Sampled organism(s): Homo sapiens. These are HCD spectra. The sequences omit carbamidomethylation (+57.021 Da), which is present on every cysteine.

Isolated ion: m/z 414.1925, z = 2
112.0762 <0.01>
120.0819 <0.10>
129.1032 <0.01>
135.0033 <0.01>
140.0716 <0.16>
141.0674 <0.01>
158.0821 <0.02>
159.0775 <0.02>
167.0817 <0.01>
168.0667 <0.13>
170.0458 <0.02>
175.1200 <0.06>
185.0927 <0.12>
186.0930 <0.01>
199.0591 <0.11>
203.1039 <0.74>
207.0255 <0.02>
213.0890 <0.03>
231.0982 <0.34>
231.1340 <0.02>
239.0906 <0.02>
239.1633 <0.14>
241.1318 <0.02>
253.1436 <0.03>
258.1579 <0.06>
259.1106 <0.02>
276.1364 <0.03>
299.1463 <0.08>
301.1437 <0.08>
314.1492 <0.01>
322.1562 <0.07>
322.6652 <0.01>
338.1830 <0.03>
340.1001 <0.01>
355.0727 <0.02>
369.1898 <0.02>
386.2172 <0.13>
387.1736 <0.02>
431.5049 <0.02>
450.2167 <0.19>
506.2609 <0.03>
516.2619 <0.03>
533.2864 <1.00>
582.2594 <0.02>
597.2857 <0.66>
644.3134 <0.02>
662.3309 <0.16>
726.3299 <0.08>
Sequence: TEFQM[Oxidation]R 99%
PTMs: oxidation on M5 | Elemental formula: C34H54N10O12S | Theoretical neutral mass: 826.3643 Da | Precursor error: +7.4 ppm | Explained intensity: 75% | Neutral mass: 826.370 Da
Fragment matches:
- 120.0819: Imm-F
- 175.1200: y1
- 203.1039: a2
- 213.0890: b2-H2O
- 231.0982: b2
- 258.1579: y2-CH4SO
- 276.1364: FQ internal
- 299.1463: y4++
- 322.1562: y2
- 386.2172: y3-CH4SO
- 450.2167: y3
- 533.2864: y4-CH4SO
- 597.2857: y4
- 662.3309: y5-CH4SO
- 726.3299: y5